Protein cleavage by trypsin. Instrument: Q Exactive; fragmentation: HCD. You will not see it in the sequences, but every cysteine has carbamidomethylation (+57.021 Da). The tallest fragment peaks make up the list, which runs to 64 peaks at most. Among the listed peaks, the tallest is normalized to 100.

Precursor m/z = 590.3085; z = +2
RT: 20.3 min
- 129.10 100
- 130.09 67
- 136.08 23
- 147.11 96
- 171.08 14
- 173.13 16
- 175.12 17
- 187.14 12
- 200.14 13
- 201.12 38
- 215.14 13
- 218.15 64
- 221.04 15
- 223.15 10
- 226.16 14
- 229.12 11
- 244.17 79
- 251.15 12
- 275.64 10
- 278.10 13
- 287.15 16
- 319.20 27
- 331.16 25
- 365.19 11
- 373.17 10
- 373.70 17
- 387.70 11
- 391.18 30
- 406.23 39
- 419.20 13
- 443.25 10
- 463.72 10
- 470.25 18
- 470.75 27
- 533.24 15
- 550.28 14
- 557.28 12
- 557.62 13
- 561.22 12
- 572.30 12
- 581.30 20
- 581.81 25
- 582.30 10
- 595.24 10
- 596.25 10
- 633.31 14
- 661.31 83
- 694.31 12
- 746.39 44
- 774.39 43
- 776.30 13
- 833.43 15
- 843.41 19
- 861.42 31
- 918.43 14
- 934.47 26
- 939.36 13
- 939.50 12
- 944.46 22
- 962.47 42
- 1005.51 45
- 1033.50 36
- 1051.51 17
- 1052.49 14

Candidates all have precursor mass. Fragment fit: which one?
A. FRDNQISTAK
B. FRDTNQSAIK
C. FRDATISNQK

Choice A, FRDNQISTAK. Totals of matched b and y ions: 13 for A, 3 for B and 3 for C.

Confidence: 0.99
Assigned peaks: 129.10 [y1-H2O] | 147.11 [y1] | 661.31 [b5] | 130.09 [y1-NH3] | 218.15 [y2] | 1005.51 [a9] | 746.39 [a6] | 774.39 [b6] | 962.47 [b8] | 406.23 [y4] | 201.12 [y2-NH3] | 1033.50 [b9] | 861.42 [b7] | 319.20 [y3] | 934.47 [a8] | 581.81 [precursor-H2O 2+ M+1] | 331.16 [b5 2+] | 944.46 [b8-H2O] | 581.30 [precursor-H2O 2+] | 843.41 [b7-H2O] | 287.15 [b2-NH3] | 833.43 [a7] | 533.24 [b4] | 633.31 [a5] | 419.20 [b3] | 200.14 [y2-H2O] | 387.70 [b6 2+]